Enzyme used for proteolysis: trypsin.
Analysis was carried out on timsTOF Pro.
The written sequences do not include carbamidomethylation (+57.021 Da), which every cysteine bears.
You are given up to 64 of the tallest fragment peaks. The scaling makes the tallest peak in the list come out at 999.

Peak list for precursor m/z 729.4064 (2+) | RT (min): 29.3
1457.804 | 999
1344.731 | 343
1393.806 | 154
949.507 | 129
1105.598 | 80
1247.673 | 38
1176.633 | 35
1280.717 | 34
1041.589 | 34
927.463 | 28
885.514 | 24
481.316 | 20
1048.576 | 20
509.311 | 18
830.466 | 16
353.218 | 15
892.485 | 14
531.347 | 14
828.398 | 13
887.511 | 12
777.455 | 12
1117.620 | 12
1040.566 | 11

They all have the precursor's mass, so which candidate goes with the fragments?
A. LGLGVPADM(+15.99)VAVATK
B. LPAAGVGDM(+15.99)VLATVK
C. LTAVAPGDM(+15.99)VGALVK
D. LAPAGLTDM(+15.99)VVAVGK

Answer: B
Ion matches (b and y): 1 for A, 13 for B, 1 for C and 5 for D.

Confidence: near certain
Ion assignments:
353.218 → b4
481.316 → a6
509.311 → b6
531.347 → y5
777.455 → y7
828.398 → b9
885.514 → y9-CH4SO
892.485 → y8
927.463 → b10
949.507 → y9
1048.576 → y10
1105.598 → y11
1176.633 → y12
1247.673 → y13
1344.731 → y14
1457.804 → precursor